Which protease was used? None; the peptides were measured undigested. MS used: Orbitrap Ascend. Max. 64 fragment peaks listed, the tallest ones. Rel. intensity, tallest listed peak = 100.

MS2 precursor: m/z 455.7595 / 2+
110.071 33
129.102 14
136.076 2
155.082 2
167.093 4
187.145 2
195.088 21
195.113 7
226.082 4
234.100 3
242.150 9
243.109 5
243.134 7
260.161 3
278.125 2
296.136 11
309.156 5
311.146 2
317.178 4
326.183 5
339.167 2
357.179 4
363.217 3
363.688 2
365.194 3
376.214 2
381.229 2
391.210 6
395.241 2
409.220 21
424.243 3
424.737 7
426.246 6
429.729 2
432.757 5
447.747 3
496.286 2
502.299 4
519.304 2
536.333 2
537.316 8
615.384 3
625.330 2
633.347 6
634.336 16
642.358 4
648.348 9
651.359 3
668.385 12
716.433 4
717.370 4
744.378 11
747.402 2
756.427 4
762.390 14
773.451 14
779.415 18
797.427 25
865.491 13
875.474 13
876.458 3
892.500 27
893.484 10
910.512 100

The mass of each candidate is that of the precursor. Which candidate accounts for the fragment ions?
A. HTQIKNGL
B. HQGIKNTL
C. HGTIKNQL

Select C (HGTIKNQL).

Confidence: almost certain, 99%
Peak assignments:
910.512 → precursor
110.071 → imm. H
195.088 → b2
409.220 → b4
779.415 → b7
634.336 → b6-NH3
762.390 → b7-NH3
773.451 → y7
296.136 → b3
242.150 → y2-H2O
537.316 → b5
243.134 → y2-NH3
391.210 → b4-H2O
633.347 → b6-H2O
326.183 → b6++
756.427 → y7-NH3
167.093 → a2
502.299 → y4
716.433 → y6
317.178 → b6-H2O++
357.179 → y3-NH3
615.384 → y5
260.161 → y2
651.359 → b6
278.125 → b3-H2O
519.304 → b5-H2O